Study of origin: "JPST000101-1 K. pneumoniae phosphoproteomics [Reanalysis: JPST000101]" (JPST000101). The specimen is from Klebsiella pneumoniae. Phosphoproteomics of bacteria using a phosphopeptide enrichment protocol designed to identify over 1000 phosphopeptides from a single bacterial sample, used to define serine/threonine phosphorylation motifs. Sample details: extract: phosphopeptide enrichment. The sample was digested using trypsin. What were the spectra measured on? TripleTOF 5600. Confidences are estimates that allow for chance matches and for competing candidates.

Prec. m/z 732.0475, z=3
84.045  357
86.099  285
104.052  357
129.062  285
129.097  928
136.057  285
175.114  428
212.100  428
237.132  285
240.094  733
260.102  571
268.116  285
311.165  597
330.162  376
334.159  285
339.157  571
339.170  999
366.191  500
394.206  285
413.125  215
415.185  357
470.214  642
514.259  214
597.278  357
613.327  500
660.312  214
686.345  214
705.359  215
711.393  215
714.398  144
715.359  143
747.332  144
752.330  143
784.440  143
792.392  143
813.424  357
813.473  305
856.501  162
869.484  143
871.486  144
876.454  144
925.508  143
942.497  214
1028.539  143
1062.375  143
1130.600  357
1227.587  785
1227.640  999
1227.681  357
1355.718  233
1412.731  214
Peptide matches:
* [Gln->pyro-Glu]-QQVMQIAGKPSTEVTMVHAR (confidence 0.90)
PTMs: cyclisation to pyroglutamate on the N-terminus
Monoisotopic mass: 2193.1034 Da
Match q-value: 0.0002
Precursor neutral mass: 2193.121 Da
Marked peaks: 613.327 (y5), 813.424 (y7), 942.497 (y8), 1227.640 (y11), 1355.718 (y12), 1412.731 (y13), 240.094 (b2), 339.170 (b3), 470.214 (b4), 366.191 (y3-NH3), 84.045 (a1), 212.100 (a2), 311.165 (a3), 415.185 (int PSTE), 86.099 (immonium L/I), 104.052 (immonium M)